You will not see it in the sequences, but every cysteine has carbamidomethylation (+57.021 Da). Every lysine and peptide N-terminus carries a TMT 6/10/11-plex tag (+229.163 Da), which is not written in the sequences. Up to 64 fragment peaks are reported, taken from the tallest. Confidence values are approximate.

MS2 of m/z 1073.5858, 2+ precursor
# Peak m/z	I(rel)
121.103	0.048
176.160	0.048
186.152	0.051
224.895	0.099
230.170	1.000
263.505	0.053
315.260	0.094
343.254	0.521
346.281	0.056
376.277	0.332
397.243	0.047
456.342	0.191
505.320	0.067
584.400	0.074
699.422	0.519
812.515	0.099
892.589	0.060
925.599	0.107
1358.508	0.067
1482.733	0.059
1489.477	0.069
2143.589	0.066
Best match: LLQDLLSEEENQEK, secure, 99%
Modifications: only the fixed ones
Theoretical neutral mass: 2145.1571 Da
Share of listed intensity explained: 81%
Backbone bonds with an ion: 8 of 13
Species: Homo sapiens
Residues the ladder does not order: S7-Q12
Assignments: 230.170 cleaved tag, 315.260 a1, 343.254 b1, 376.277 y1, 456.342 b2, 505.320 y2, 584.400 b3, 699.422 b4, 812.515 b5, 925.599 b6

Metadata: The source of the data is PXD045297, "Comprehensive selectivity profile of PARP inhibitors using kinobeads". Species of origin: Homo sapiens. Experimental condition: material: lysate mix of HEK293, K-562, HepG2 cells and placenta; method: kinobeads pull-down, TMT labelled. Digestion protease: trypsin.